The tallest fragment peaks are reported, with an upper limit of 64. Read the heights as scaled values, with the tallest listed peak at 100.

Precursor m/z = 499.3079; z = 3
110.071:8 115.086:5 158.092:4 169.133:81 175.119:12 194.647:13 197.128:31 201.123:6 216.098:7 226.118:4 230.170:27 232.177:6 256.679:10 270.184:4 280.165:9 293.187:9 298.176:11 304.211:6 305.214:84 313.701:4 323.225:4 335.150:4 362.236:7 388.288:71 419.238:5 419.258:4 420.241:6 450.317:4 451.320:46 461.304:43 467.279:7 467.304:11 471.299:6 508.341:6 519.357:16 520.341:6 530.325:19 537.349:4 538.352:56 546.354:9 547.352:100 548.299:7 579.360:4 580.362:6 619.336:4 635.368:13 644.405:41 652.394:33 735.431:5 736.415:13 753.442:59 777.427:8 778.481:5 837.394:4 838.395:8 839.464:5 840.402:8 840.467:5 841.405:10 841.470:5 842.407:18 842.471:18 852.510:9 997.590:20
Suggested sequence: NK[TMTpro]PVTNSK[TMTpro] (0.99)
PTMs: a TMTpro tag on K2 and a TMTpro tag on K8
Molecular formula: C53[13C]14H116N14[15N]4O19
Mass error: +0.2 ppm
Matched intensity: 48%
Cleavages seen: 6 of 7
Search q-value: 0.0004
Protein: Eukaryotic translation initiation factor 2A (Eif2a, Q8BJW6)
Species: Mus musculus
Fragment matches:
| m/z | ion |
|---|---|
| 451.320 | y(1) |
| 538.352 | y(2) |
| 652.394 | y(3) |
| 753.442 | y(4) |
| 852.510 | y(5) |
| 547.352 | b(2) |
| 644.405 | b(3) |
| 520.341 | y(2)-18 |
| 635.368 | y(3)-17 |
| 735.431 | y(4)-18 |
| 736.415 | y(4)-17 |
| 530.325 | b(2)-17 |
| 313.701 | b(3)-18^2 |
| 519.357 | a(2) |
| 280.165 | PVT-18 internal |
| 298.176 | PVT internal |
| 305.214 | tag ion |

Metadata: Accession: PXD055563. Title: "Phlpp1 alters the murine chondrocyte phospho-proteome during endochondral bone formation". The sample material stems from Mus musculus. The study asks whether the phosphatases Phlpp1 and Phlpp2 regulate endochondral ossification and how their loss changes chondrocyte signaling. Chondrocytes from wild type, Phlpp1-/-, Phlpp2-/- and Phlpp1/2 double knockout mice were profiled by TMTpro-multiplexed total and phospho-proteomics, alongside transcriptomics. The sample: material: chondrocytes; extract: total protein (unenriched); fraction: 06. The protein sample was treated with trypsin for digestion. Instrument for these spectra: Orbitrap Fusion Lumos.